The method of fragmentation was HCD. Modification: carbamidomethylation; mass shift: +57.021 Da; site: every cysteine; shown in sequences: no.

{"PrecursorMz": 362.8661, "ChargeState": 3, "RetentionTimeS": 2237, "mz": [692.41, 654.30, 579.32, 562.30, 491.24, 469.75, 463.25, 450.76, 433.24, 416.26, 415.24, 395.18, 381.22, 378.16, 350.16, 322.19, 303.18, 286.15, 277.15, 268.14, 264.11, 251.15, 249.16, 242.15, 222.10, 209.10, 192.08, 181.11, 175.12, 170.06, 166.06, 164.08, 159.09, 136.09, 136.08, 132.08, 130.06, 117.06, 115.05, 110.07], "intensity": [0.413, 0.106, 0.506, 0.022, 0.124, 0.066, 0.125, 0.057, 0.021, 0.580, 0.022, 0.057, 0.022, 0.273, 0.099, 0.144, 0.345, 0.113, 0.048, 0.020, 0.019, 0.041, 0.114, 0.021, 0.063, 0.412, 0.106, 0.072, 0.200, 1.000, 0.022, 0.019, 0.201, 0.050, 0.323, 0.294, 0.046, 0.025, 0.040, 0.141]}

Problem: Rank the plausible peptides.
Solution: WAHLYLQR [99%]

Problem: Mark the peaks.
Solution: 110.07 immonium H | 136.08 immonium Y | 159.09 immonium W | 175.12 y1+ | 181.11 AH-CO internal | 209.10 AH internal | 242.15 LQ internal | 249.16 LY-CO internal | 251.15 HL internal | 277.15 LY internal | 286.15 y2-NH3+ | 303.18 y2+ | 322.19 AHL internal | 395.18 b3+ | 415.24 y6++ | 416.26 y3+ | 450.76 y7++ | 562.30 y4-NH3+ | 579.32 y4+ | 692.41 y5+